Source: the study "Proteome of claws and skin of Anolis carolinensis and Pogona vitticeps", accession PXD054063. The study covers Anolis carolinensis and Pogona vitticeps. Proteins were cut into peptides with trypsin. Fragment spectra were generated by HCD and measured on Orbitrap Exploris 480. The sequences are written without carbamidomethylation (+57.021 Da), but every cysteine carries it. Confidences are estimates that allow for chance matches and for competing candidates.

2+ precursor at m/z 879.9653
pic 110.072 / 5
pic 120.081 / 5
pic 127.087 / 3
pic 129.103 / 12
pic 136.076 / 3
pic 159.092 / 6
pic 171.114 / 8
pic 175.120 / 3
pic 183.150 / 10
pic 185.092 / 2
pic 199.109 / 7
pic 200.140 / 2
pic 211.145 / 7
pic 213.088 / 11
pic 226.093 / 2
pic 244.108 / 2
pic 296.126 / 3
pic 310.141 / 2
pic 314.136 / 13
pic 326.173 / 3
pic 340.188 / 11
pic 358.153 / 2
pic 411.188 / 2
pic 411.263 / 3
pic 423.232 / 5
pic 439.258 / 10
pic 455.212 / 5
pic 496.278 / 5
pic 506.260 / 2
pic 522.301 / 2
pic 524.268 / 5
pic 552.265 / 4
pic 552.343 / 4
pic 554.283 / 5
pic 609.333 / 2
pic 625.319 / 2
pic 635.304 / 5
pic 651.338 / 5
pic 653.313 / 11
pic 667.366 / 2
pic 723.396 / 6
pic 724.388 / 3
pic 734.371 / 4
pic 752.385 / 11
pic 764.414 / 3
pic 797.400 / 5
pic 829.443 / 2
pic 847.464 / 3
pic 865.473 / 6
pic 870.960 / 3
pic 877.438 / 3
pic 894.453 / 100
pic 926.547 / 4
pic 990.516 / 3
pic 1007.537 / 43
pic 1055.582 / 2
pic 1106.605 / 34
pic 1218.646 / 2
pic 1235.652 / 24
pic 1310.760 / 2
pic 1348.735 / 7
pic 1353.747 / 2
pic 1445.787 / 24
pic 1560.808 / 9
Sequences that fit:
1. TPDPLEVLPGMSVTFR [0.99]
Modified residues: none | Precursor mass error: +7.9 ppm | Cleavages seen: 13 of 15 | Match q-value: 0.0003 | Protein: Titin (TTN, A0ABM5EUM0) | Protein positions: 8032-8047 | Species: Pogona vitticeps | Measured neutral mass: 1757.916 Da
Fragment assignments:
894.45	y8
1007.54	y9
1106.61	y10
1235.65	y11
1445.79	y13
314.14	b3
340.19	internal-PLE
213.09	internal-PD
653.31	b6
752.39	b7
439.26	internal-PLEV
183.15	internal-PL-CO
1560.81	y14
171.11	a2
1348.74	y12
211.15	internal-PL
199.11	b2
723.40	y13^2
865.47	b8
496.28	a5
423.23	y3
524.27	b5
651.34	internal-PDPLEV
455.21	internal-DPLE
797.40	y7
635.30	b6-H2O
120.08	F immonium
734.37	b7-H2O
552.34	internal-PLEVL
552.27	internal-PDPLE
175.12	y1
724.39	a7
296.13	b3-H2O
326.17	internal-DPL
870.96	parent-H2O^2
847.46	b8-H2O
990.52	y9-NH3
609.33	y5
625.32	a6
411.19	b4
506.26	b5-H2O
522.30	y4
829.44	y15^2
185.09	internal-PD-CO
310.14	internal-PDP